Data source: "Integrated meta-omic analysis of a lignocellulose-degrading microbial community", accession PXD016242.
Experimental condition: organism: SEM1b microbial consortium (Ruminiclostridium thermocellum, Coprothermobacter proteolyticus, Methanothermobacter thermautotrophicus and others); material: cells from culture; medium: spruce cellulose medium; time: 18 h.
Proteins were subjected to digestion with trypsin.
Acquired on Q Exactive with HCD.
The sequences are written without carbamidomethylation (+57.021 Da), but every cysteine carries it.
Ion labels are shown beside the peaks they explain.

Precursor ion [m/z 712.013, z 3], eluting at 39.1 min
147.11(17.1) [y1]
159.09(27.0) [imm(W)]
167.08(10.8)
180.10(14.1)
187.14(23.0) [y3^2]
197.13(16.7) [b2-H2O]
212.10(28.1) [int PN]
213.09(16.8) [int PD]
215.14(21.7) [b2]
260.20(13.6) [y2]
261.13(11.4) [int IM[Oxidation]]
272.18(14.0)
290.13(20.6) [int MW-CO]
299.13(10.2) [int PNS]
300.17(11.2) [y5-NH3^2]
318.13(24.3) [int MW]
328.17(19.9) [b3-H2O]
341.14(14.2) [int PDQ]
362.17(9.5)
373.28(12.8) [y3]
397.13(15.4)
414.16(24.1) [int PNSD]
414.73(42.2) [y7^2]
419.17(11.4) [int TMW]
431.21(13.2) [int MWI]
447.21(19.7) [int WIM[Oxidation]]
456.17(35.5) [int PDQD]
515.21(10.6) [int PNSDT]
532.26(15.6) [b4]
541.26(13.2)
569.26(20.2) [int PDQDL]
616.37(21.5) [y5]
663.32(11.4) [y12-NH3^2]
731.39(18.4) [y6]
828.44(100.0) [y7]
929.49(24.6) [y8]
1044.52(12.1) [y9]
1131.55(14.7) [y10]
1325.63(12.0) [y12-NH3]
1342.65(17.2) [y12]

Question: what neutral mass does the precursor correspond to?
(m/z − 1.00728) × 3 = 2133.017 Da.

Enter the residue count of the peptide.
It has 18 residues.

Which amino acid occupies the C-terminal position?
K (lysine).

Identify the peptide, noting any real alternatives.
LTMWIM[Oxidation]PNSDTPDQDLLK, probability 95%

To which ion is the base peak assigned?
The peak at m/z 828.44 is assigned to y7, which represents the last 7 residues (PDQDLLK), charge 1+.

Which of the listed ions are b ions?
b2 and b4.

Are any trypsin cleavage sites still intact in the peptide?
Count: 0.

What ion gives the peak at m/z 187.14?
Ion y3^2 is the peak at m/z 187.14: the last 3 residues (LLK), charge 2+.